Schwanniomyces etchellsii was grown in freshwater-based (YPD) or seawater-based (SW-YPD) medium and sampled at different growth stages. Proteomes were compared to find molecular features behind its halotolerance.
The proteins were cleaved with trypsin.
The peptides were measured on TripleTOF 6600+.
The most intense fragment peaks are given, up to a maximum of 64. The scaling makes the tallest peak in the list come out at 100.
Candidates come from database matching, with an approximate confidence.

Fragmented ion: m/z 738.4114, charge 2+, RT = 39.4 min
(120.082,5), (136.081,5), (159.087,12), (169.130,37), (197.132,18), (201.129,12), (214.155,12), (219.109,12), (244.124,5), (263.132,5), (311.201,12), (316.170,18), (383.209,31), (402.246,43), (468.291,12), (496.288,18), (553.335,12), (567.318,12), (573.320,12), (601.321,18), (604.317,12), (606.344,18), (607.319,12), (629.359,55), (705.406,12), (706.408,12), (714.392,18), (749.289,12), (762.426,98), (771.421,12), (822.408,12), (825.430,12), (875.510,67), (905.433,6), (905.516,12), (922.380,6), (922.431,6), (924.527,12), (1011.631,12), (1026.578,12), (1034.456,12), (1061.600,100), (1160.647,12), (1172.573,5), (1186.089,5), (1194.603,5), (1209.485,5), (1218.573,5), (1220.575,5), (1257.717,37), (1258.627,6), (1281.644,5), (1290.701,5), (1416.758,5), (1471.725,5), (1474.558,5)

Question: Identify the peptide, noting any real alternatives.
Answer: AFPVWLGVGFGLGR
How sure: 0.99
Next best: none

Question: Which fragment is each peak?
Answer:
1061.600,y10
762.426,y8
875.510,y9
629.359,y12^2
402.246,y4
1257.717,y12
383.209,int. PVW
316.170,b3
601.321,b5
606.344,y6
714.392,b6
219.109,b2
573.320,a5
705.406,y7
771.421,b7
1160.647,y11
120.082,imm(F)

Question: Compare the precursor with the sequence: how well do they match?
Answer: Calc. m/z 738.4115, error -0.2 ppm.

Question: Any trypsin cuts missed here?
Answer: Zero.

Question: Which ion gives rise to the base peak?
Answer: m/z 1061.600 represents y10, namely the last 10 residues (WLGVGFGLGR), charge 1+.

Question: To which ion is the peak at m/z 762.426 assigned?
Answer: The signal at m/z 762.426 corresponds to y8, namely the last 8 residues (GVGFGLGR), charge 1+.